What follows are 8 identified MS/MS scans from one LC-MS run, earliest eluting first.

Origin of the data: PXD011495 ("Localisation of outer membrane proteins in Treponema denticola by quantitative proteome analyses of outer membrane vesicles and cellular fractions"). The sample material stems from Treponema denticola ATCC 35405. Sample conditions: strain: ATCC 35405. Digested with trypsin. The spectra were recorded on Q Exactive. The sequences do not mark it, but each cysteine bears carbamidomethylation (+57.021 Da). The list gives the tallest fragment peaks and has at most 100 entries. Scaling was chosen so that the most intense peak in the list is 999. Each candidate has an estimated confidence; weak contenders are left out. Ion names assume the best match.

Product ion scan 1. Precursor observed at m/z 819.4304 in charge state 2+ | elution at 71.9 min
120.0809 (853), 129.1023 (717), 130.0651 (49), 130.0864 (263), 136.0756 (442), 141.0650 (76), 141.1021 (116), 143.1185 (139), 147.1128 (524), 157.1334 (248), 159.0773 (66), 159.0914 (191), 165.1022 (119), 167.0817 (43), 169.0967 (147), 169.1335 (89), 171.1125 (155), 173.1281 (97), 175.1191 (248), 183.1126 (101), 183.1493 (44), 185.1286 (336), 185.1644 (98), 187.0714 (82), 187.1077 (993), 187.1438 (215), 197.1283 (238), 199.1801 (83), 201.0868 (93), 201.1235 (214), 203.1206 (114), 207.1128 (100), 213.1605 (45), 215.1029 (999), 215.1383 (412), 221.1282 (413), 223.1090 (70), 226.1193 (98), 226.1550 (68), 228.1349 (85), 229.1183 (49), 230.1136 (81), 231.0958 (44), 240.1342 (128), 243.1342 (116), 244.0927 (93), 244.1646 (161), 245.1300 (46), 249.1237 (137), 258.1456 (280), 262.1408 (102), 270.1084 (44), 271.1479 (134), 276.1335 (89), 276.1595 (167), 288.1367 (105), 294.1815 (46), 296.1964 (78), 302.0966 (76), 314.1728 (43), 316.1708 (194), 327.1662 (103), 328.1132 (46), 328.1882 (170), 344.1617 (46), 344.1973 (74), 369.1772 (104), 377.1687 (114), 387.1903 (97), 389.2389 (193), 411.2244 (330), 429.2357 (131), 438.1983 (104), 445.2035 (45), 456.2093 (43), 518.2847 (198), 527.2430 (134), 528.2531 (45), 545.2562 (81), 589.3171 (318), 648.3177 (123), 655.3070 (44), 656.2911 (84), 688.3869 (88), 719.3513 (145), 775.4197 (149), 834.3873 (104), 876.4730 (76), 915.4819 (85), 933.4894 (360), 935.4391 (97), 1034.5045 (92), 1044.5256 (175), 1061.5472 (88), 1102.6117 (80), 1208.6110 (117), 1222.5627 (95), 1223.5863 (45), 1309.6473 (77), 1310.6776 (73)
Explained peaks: 120.0809 -> imm. F, 129.1023 -> y1-H2O, 130.0864 -> y1-NH3, 141.0650 -> int(GT-H2O), 143.1185 -> int(VA-CO), 147.1128 -> y1, 159.0773 -> int(GT), 171.1125 -> int(VA), 185.1644 -> int(VI-CO), 187.1077 -> a2, 187.1438 -> int(IT-CO), 197.1283 -> int(IT-H2O), 201.0868 -> int(AE), 213.1605 -> int(VI), 215.1029 -> b2, 215.1383 -> int(IT), 221.1282 -> int(TF-CO), 243.1342 -> int(EI), 249.1237 -> int(TF), 258.1456 -> y2-H2O, 276.1335 -> int(FQ), 276.1595 -> y2, 314.1728 -> int(AEI), 328.1882 -> b3, 387.1903 -> int(SVAE), 389.2389 -> y3, 411.2244 -> b4-H2O, 429.2357 -> b4, 518.2847 -> y4, 589.3171 -> y5, 688.3869 -> y6, 775.4197 -> y7, 876.4730 -> y8, 915.4819 -> y9-H2O, 933.4894 -> y9, 1044.5256 -> y10-NH3, 1061.5472 -> y10, 1208.6110 -> y11, 1309.6473 -> y12
Best hit: DVITFQGTSVAEIEK via the M+1 peak (0.99)
Residues whose order the peaks leave open: D1-V2

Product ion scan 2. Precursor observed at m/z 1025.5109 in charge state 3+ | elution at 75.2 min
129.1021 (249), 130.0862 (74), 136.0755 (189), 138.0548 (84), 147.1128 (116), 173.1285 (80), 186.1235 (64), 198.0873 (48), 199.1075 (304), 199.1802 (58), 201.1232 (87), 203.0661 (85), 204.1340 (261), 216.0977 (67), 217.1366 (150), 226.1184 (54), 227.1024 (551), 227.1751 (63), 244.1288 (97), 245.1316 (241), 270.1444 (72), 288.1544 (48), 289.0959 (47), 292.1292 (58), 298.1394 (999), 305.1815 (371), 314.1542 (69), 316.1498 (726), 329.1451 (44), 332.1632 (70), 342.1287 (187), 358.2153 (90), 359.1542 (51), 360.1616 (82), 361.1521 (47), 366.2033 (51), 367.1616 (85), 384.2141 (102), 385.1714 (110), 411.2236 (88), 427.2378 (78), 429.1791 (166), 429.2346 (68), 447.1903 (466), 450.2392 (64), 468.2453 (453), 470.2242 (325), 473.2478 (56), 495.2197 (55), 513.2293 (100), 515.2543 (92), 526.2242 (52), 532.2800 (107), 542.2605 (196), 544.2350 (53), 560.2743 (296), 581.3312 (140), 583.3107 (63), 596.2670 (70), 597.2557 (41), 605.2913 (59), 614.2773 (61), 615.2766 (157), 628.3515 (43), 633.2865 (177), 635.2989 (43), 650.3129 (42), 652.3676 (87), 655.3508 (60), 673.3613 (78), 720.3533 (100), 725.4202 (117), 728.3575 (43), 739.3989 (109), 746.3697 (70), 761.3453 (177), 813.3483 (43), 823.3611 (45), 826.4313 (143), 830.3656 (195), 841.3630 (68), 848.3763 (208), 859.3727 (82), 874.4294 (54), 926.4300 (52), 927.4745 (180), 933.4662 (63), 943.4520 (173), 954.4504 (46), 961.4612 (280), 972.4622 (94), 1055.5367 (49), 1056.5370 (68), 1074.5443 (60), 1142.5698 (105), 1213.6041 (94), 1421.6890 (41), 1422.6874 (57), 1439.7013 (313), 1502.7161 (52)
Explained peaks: 129.1021 -> y1-H2O, 130.0862 -> y1-NH3, 136.0755 -> imm. Y, 147.1128 -> y1, 173.1285 -> int(SI-CO), 186.1235 -> y2-H2O, 198.0873 -> int(QS-H2O), 199.1075 -> int(PE-CO), 199.1802 -> int(LL-CO), 201.1232 -> int(SI), 203.0661 -> b2, 204.1340 -> y2, 216.0977 -> int(QS), 217.1366 -> int(IM-CO), 227.1024 -> int(PE), 227.1751 -> int(LL), 244.1288 -> int(DK), 245.1316 -> int(IM), 288.1544 -> a3, 292.1292 -> int(YQ), 298.1394 -> b3-H2O, 305.1815 -> y3, 314.1542 -> int(SIM-H2O), 316.1498 -> b3, 332.1632 -> int(SIM), 342.1287 -> int(PED), 358.2153 -> int(IML), 385.1714 -> int(PEAS), 411.2236 -> int(IPEA), 429.1791 -> b4-H2O, 447.1903 -> b4, 450.2392 -> y4-H2O, 468.2453 -> y4, 470.2242 -> int(PEDK), 513.2293 -> int(PEASQ), 532.2800 -> a5, 542.2605 -> b5-H2O, 560.2743 -> b5, 581.3312 -> y5, 614.2773 -> int(PEASQT), 615.2766 -> int(PEASQT) M+1, 633.2865 -> int(PEDKY), 652.3676 -> y6, 655.3508 -> b6-H2O, 673.3613 -> b6, 720.3533 -> y14 2+, 739.3989 -> y7, 761.3453 -> int(PEDKYQ), 826.4313 -> y8, 927.4745 -> y9, 1055.5367 -> y10, 1056.5370 -> y10 M+1, 1142.5698 -> b10, 1213.6041 -> y12, 1421.6890 -> y14-H2O, 1422.6874 -> y14-H2O M+1, 1439.7013 -> y14, 1502.7161 -> b13-H2O
Best hit: DSIMLLPEDKYQSIPEASQTSSAIYTGK via the M+2 peak (0.99)
Residues whose order the peaks leave open: D1-S2, P7-K10, Y11-I14, P15-E16, A17-S18

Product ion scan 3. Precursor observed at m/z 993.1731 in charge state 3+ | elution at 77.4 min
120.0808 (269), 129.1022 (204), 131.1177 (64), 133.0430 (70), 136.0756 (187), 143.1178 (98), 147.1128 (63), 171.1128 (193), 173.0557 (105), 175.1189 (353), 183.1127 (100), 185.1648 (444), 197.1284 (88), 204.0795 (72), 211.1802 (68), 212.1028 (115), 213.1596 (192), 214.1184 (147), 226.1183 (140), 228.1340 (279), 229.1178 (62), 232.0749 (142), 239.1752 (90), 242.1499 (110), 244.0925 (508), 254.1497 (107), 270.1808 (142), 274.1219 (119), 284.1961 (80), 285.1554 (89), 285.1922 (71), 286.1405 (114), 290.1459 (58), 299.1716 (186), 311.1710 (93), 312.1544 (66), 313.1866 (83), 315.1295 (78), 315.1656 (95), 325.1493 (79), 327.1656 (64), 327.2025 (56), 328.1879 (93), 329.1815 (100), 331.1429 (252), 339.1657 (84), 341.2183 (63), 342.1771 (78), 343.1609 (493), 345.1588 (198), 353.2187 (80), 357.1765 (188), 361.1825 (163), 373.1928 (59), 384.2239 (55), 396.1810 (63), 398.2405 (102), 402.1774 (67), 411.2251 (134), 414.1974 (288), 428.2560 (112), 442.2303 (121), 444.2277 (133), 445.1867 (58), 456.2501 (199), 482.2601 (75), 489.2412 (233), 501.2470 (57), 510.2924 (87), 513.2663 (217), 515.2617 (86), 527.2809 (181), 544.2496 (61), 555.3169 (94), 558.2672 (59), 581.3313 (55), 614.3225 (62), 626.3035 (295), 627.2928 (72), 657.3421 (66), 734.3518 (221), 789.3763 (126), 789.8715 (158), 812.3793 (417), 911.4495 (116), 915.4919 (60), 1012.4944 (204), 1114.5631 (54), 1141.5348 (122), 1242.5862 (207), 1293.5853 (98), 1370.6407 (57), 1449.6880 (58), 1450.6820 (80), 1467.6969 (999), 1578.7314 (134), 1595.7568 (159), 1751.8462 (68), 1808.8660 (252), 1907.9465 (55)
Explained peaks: 133.0430 -> imm. C(cam), 175.1189 -> y1, 185.1648 -> a2, 213.1596 -> b2, 214.1184 -> int(VGG), 228.1340 -> int(GAV), 242.1499 -> int(AVA), 244.0925 -> int(DGA), 270.1808 -> int(VAV), 284.1961 -> int(AVL), 285.1554 -> int(GVQ), 286.1405 -> int(LDG), 290.1459 -> y2, 299.1716 -> int(GAVA), 313.1866 -> int(VGGV), 315.1295 -> int(QAD), 327.1656 -> int(PQT), 328.1879 -> b3, 331.1429 -> int(CAV), 341.2183 -> int(AVAV), 342.1771 -> int(GGVQ), 343.1609 -> int(DGAV), 345.1588 -> int(LCA), 357.1765 -> int(LDGA), 361.1825 -> y3, 373.1928 -> int(VLC), 444.2277 -> int(AVLC), 456.2501 -> b5, 489.2412 -> y4, 555.3169 -> b6, 626.3035 -> y5, 734.3518 -> y12 2+, 789.3763 -> y13-H2O 2+, 789.8715 -> y13-NH3 2+, 812.3793 -> y6, 911.4495 -> y7, 1012.4944 -> y8, 1141.5348 -> y9, 1242.5862 -> y10, 1370.6407 -> y11, 1449.6880 -> y12-H2O, 1450.6820 -> y12-NH3, 1467.6969 -> y12, 1578.7314 -> y13-NH3, 1595.7568 -> y13, 1751.8462 -> y15, 1808.8660 -> y16, 1907.9465 -> y17
Best hit: VLDGAVAVLCAVGGVQPQTETVWHQADR via the M+1 peak (0.99)
Residues whose order the peaks leave open: V1-L2, G4-A5, A7-A11, G14-V15

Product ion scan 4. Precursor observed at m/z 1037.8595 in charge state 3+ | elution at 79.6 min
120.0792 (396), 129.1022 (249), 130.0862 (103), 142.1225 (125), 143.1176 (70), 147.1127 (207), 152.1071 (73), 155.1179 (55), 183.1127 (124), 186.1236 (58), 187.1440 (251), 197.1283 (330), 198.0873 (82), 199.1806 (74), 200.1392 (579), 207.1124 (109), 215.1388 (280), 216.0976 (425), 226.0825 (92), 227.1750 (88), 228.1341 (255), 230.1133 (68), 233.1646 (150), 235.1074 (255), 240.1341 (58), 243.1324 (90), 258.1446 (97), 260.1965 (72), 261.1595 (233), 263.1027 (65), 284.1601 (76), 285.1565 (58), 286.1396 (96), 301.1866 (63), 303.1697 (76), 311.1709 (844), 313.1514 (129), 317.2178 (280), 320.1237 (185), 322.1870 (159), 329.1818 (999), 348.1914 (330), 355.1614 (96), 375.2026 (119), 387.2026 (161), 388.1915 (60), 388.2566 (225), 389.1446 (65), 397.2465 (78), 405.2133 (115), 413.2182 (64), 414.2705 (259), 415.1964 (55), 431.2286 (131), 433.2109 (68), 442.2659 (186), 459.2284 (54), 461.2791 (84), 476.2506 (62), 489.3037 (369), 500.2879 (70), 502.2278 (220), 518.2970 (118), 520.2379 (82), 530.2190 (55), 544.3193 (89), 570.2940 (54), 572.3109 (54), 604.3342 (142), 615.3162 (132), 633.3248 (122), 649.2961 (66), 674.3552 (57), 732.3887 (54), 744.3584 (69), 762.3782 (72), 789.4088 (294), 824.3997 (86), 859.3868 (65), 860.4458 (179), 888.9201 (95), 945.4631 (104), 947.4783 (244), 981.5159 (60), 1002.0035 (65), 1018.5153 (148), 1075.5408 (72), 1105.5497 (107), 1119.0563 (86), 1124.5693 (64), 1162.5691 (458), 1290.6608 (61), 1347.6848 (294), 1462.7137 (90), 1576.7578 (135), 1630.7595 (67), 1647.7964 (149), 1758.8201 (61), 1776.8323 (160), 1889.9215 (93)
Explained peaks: 120.0792 -> imm. F, 129.1022 -> y1-H2O, 130.0862 -> y1-NH3, 147.1127 -> y1, 186.1236 -> int(GK), 187.1440 -> a2, 197.1283 -> b2-H2O, 198.0873 -> int(TN-H2O), 199.1806 -> int(LI-CO), 200.1392 -> int(NL-CO), 207.1124 -> int(SF-CO), 215.1388 -> b2, 216.0976 -> int(TN), 227.1750 -> int(LI), 228.1341 -> int(NL), 230.1133 -> int(ASA), 233.1646 -> int(LF-CO), 235.1074 -> int(SF), 240.1341 -> int(GLS-H2O), 243.1324 -> int(IE), 258.1446 -> int(GLS), 260.1965 -> y2, 261.1595 -> int(LF), 263.1027 -> int(FD), 286.1396 -> int(DGL), 301.1866 -> a3, 311.1709 -> b3-H2O, 317.2178 -> y3, 320.1237 -> int(FDG), 329.1818 -> b3, 348.1914 -> int(LSF), 375.2026 -> int(NLF), 388.2566 -> y4, 405.2133 -> int(GLSF), 414.2705 -> a4, 415.1964 -> int(NDGK), 433.2109 -> int(LFDG), 442.2659 -> b4, 461.2791 -> int(LSFL), 476.2506 -> int(TNLF), 489.3037 -> y5, 572.3109 -> b5-NH3, 604.3342 -> y6, 732.3887 -> y7, 744.3584 -> b7-NH3, 789.4088 -> y8, 824.3997 -> y18 2+, 860.4458 -> y9, 888.9201 -> y19 2+, 945.4631 -> y20 2+, 947.4783 -> y10, 1002.0035 -> y21 2+, 1018.5153 -> y11, 1075.5408 -> y22 2+, 1105.5497 -> y12, 1119.0563 -> y23 2+, 1162.5691 -> y13, 1290.6608 -> y14, 1347.6848 -> y15, 1462.7137 -> y16, 1576.7578 -> y17, 1630.7595 -> y18-NH3, 1647.7964 -> y18, 1758.8201 -> y19-H2O, 1776.8323 -> y19, 1889.9215 -> y20
Best hit: LTNLFDGLSFLIEANDGKGSASAGQDTAGIK via the M+1 peak (0.99)
Residues whose order the peaks leave open: L1-T2, F5-L8

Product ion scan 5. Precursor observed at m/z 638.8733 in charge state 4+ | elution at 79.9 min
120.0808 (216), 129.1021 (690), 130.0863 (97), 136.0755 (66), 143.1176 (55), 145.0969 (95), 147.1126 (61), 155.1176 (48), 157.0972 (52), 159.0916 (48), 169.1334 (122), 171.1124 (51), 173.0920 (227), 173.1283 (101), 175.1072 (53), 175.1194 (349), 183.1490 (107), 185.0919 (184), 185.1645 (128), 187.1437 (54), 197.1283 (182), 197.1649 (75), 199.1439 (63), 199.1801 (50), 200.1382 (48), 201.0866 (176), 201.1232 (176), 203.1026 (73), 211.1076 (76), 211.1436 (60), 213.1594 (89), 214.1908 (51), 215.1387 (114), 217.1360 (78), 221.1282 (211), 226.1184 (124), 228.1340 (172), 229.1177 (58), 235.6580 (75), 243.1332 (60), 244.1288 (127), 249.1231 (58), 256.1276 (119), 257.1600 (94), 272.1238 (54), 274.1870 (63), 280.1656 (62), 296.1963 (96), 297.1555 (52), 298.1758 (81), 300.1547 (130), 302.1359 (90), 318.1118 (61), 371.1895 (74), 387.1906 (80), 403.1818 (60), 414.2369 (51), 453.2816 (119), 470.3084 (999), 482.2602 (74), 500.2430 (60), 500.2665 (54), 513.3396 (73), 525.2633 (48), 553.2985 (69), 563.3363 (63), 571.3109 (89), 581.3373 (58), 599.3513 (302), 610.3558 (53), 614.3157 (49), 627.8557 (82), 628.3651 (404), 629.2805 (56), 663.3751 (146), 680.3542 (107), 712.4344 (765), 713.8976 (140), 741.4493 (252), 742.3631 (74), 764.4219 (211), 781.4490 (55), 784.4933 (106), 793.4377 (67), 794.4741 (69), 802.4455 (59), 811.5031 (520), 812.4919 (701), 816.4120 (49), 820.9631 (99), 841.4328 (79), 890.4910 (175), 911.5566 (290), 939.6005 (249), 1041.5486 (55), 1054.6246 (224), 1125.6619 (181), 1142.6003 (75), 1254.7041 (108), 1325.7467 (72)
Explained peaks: 143.1176 -> int(AV-CO), 145.0969 -> int(TA-CO), 169.1334 -> int(PV-CO), 171.1124 -> int(AV), 173.0920 -> int(TA), 173.1283 -> int(IS-CO), 175.1072 -> int(TT-CO), 175.1194 -> y1, 185.0919 -> int(TT-H2O), 185.1645 -> int(VL-CO), 187.1437 -> int(LT-CO), 197.1283 -> int(PV), 199.1439 -> int(VV), 201.0866 -> int(AE), 201.1232 -> int(IS), 203.1026 -> int(TT), 213.1594 -> int(VL), 214.1908 -> a2, 215.1387 -> int(LT), 229.1177 -> int(DL), 235.6580 -> y4 2+, 243.1332 -> int(LE), 244.1288 -> int(DK), 257.1600 -> y2-NH3, 272.1238 -> int(AEA), 274.1870 -> y2, 296.1963 -> int(PVV), 300.1547 -> int(IAD), 302.1359 -> int(TAE), 371.1895 -> int(ADLA), 403.1818 -> int(TTAE), 414.2369 -> int(ADKV), 453.2816 -> y4-NH3, 470.3084 -> y4, 513.3396 -> b5, 581.3373 -> y5-H2O, 599.3513 -> y5, 610.3558 -> b6-H2O, 627.8557 -> y11 2+, 628.3651 -> b6, 663.3751 -> y12 2+, 712.4344 -> y6, 741.4493 -> b7, 764.4219 -> y14 2+, 784.4933 -> a8, 794.4741 -> b8-H2O, 811.5031 -> y7, 812.4919 -> b8, 820.9631 -> y15 2+, 911.5566 -> b9, 939.6005 -> y8, 1054.6246 -> y9, 1125.6619 -> y10, 1254.7041 -> y11, 1325.7467 -> y12
Best hit: KISIADLAVLTTAEADKVLEPVVR via the M+1 peak (0.99)
Residues whose order the peaks leave open: K1-A5, P21-V22

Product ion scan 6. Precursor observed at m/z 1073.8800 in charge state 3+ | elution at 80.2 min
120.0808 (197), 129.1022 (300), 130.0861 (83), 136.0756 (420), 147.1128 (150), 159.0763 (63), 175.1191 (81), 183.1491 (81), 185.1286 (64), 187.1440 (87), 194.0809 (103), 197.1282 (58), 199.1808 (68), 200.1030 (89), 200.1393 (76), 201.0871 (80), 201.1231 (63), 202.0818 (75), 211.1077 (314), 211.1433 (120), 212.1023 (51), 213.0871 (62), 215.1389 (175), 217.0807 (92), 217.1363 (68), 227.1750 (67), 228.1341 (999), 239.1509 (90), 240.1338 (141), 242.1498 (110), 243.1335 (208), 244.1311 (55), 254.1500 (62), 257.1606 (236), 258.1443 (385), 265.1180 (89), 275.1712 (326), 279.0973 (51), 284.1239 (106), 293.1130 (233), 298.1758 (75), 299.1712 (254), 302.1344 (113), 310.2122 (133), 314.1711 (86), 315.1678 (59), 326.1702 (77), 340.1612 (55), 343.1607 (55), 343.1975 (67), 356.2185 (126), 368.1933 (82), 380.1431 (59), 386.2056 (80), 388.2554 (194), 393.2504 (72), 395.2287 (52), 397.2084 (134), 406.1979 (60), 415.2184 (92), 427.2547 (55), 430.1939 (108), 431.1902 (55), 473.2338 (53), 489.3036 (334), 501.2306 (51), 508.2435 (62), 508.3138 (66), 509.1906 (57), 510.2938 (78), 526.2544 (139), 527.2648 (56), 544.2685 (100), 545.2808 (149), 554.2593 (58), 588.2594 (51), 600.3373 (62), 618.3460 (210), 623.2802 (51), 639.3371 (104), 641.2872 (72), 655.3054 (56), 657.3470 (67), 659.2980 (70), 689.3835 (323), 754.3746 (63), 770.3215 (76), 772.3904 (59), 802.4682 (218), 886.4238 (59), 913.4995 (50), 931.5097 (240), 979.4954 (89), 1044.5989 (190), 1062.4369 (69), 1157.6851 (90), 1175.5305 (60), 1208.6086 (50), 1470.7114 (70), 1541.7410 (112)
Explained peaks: 120.0808 -> imm. F, 129.1022 -> y1-H2O, 130.0861 -> y1-NH3, 136.0756 -> imm. Y, 147.1128 -> y1, 159.0763 -> int(AS), 185.1286 -> int(LA), 187.1440 -> int(TI-CO), 197.1282 -> int(TI-H2O), 199.1808 -> int(IL-CO), 200.1030 -> int(QA), 200.1393 -> a2, 201.0871 -> int(AE), 202.0818 -> int(SN), 211.1077 -> b2-NH3, 215.1389 -> int(TI), 217.0807 -> int(SE), 227.1750 -> int(IL), 228.1341 -> b2, 242.1498 -> int(IQ), 243.1335 -> int(EI), 244.1311 -> int(KD), 257.1606 -> y2-H2O, 258.1443 -> y2-NH3, 265.1180 -> int(EY-CO), 275.1712 -> y2, 279.0973 -> int(DY), 284.1239 -> int(AET-H2O), 293.1130 -> int(EY), 299.1712 -> b3, 302.1344 -> int(AET), 314.1711 -> int(ELA), 315.1678 -> int(SNL), 343.1607 -> int(NLD), 343.1975 -> int(TIQ), 356.2185 -> int(EIL), 368.1933 -> b4-H2O, 380.1431 -> int(SEY), 386.2056 -> b4, 388.2554 -> y3, 406.1979 -> int(YEI), 415.2184 -> int(LAET), 427.2547 -> int(LELA), 430.1939 -> int(SNLD), 489.3036 -> y4, 509.1906 -> int(SEYE), 544.2685 -> b6, 554.2593 -> int(KDYF), 600.3373 -> y5-H2O, 618.3460 -> y5, 641.2872 -> b7-NH3, 689.3835 -> y6, 754.3746 -> b8-NH3, 802.4682 -> y7, 886.4238 -> b9, 913.4995 -> y8-H2O, 931.5097 -> y8, 979.4954 -> y16-H2O 2+, 1044.5989 -> y9, 1157.6851 -> y10
Best hit: VQASASNLDIKDYFSEYEILELAETIQK via the M+2 peak (0.95)
Residues whose order the peaks leave open: V1-Q2, A5-S6, N7-D9, I10-E18

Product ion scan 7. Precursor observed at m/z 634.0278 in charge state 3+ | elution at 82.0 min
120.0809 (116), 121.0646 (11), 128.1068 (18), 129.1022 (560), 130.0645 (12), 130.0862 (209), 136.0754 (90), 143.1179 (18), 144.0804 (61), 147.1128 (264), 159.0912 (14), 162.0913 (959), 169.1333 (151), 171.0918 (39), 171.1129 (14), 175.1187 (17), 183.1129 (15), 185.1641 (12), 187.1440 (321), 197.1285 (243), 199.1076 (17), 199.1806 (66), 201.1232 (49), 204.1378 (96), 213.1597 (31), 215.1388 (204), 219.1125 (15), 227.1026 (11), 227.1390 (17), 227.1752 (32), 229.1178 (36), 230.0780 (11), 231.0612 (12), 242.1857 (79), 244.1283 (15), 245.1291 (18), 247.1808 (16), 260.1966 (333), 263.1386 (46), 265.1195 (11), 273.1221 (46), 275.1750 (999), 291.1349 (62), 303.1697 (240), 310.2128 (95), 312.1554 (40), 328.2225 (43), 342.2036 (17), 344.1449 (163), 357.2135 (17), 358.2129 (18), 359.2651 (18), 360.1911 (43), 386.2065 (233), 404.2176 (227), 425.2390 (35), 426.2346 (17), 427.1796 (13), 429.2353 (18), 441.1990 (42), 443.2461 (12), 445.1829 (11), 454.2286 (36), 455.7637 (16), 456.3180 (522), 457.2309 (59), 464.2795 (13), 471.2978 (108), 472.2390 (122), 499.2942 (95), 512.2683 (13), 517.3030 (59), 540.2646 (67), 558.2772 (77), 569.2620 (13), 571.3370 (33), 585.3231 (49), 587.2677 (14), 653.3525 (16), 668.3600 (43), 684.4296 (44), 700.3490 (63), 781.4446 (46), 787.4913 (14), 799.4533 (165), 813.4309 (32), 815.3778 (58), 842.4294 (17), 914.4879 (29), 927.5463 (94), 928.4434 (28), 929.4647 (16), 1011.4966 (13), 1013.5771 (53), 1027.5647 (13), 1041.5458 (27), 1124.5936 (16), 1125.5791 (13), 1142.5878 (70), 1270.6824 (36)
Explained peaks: 129.1022 -> y1-H2O, 130.0862 -> y1-NH3, 136.0754 -> imm. Y, 147.1128 -> y1, 169.1333 -> int(PV-CO), 185.1641 -> int(VI-CO), 187.1440 -> int(TL-CO), 197.1285 -> int(PV), 199.1806 -> int(LI-CO), 201.1232 -> int(ID-CO), 213.1597 -> int(VI), 215.1388 -> int(TL), 227.1752 -> int(LI), 229.1178 -> int(ID), 231.0612 -> int(DD), 242.1857 -> y2-H2O, 244.1283 -> int(KD), 260.1966 -> y2, 265.1195 -> int(YT), 275.1750 -> a2, 303.1697 -> b2, 310.2128 -> int(PVI), 312.1554 -> int(DPV), 328.2225 -> int(TLI), 342.2036 -> int(LID), 344.1449 -> int(IDD), 357.2135 -> int(DIK), 359.2651 -> y3, 386.2065 -> b3-H2O, 404.2176 -> b3, 425.2390 -> int(LDPV), 441.1990 -> int(DLDP), 443.2461 -> int(TLID), 455.7637 -> y8-NH3 2+, 456.3180 -> y4, 457.2309 -> int(LIDD), 464.2795 -> y8 2+, 472.2390 -> int(DDIK), 499.2942 -> b4-H2O, 517.3030 -> b4, 684.4296 -> y6, 781.4446 -> y7-H2O, 799.4533 -> y7, 842.4294 -> b7-H2O, 927.5463 -> y8, 1270.6824 -> y11
Best hit: [Delta:H(2)C(2)]-LYTLIDDIKDLDPVIK (0.90)
Precursor error: +0.6 ppm; Residues whose order the peaks leave open: L1-Y2, D6-I8, L11-D12

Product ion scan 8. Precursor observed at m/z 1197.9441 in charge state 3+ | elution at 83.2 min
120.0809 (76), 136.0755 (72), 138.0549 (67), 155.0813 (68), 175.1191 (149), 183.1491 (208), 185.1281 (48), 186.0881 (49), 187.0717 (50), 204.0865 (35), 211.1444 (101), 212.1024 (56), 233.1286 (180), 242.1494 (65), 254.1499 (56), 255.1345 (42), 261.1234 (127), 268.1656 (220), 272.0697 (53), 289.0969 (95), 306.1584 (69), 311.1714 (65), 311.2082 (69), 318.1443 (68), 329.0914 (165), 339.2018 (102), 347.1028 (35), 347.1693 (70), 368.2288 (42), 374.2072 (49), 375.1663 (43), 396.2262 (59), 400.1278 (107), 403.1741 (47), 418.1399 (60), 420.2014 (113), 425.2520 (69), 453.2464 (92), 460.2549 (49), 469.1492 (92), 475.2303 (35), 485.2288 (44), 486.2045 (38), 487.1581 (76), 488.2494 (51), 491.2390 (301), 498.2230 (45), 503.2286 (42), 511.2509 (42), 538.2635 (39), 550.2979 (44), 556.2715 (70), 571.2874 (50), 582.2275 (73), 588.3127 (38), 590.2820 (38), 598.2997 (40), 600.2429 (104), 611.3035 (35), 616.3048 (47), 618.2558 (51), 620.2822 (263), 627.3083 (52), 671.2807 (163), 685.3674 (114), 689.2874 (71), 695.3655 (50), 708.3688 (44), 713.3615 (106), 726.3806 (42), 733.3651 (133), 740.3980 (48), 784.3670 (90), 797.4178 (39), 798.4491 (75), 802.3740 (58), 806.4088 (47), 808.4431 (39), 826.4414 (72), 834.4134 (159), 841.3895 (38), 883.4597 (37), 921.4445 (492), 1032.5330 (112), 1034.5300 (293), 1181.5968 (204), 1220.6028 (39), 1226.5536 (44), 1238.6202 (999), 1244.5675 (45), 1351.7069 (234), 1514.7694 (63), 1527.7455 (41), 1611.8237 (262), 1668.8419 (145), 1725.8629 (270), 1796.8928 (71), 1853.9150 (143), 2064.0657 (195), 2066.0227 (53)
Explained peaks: 120.0809 -> imm. F, 136.0755 -> imm. Y, 155.0813 -> int(GP), 175.1191 -> y1, 183.1491 -> int(LP-CO), 185.1281 -> int(IA), 186.0881 -> int(GQ), 187.0717 -> int(GE), 211.1444 -> int(LP), 212.1024 -> int(GGP), 233.1286 -> int(PY-CO), 242.1494 -> int(ALG), 261.1234 -> int(PY), 268.1656 -> int(GLP), 272.0697 -> b2-H2O, 289.0969 -> int(CGA), 306.1584 -> y2, 318.1443 -> int(GPY), 329.0914 -> b3-H2O, 339.2018 -> int(PLGA), 347.1028 -> b3, 374.2072 -> int(PYL), 375.1663 -> int(GGPY), 396.2262 -> int(PLGAG), 400.1278 -> b4-H2O, 403.1741 -> y3-NH3, 418.1399 -> b4, 420.2014 -> y3, 453.2464 -> int(PLGAGG), 487.1581 -> b5-H2O, 491.2390 -> y4, 600.2429 -> b6-H2O, 611.3035 -> y11-NH3 2+, 618.2558 -> b6, 620.2822 -> y5, 671.2807 -> b7-H2O, 689.2874 -> b7, 733.3651 -> y6, 784.3670 -> b8-H2O, 802.3740 -> b8, 806.4088 -> y14 2+, 834.4134 -> y7, 841.3895 -> b9-H2O, 921.4445 -> y8, 1032.5330 -> y20 2+, 1034.5300 -> y9, 1181.5968 -> y10, 1220.6028 -> y11-H2O, 1226.5536 -> b13-H2O, 1238.6202 -> y11, 1244.5675 -> b13, 1351.7069 -> y12, 1514.7694 -> y13, 1527.7455 -> b16, 1611.8237 -> y14, 1668.8419 -> y15, 1725.8629 -> y16, 1796.8928 -> y17, 1853.9150 -> y18, 2064.0657 -> y20
Best hit: ECGASIALGEGQALGLPLGAGGPYLGFLSTIEANMR via the M+1 peak (0.99)
Residues whose order the peaks leave open: E1-G3, S5-I6, G9-A13, L14-L16, P17-L18